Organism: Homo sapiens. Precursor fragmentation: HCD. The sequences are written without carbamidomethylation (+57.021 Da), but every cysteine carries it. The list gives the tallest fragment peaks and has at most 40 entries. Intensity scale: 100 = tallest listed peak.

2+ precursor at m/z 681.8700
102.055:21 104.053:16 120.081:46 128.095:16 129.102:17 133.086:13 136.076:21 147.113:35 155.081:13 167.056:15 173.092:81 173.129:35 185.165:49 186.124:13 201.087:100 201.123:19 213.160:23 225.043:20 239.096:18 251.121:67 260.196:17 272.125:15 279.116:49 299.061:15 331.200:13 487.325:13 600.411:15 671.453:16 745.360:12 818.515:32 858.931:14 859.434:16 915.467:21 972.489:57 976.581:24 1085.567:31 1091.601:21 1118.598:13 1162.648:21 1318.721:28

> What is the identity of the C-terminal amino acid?
That is lysine (K).

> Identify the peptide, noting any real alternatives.
AEAN[Deamidated]GTFALNLLK - confident

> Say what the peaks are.
102.055 -> immonium E; 120.081 -> immonium F; 129.102 -> y_1-H2O; 147.113 -> y_1; 173.092 -> a_2; 201.087 -> b_2; 260.196 -> y_2; 272.125 -> b_3; 487.325 -> y_4; 600.411 -> y_5; 671.453 -> y_6; 818.515 -> y_7; 976.581 -> y_9; 1091.601 -> y_10; 1162.648 -> y_11

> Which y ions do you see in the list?
y1, y2, y4, y5, y6, y7, y9, y10 and y11.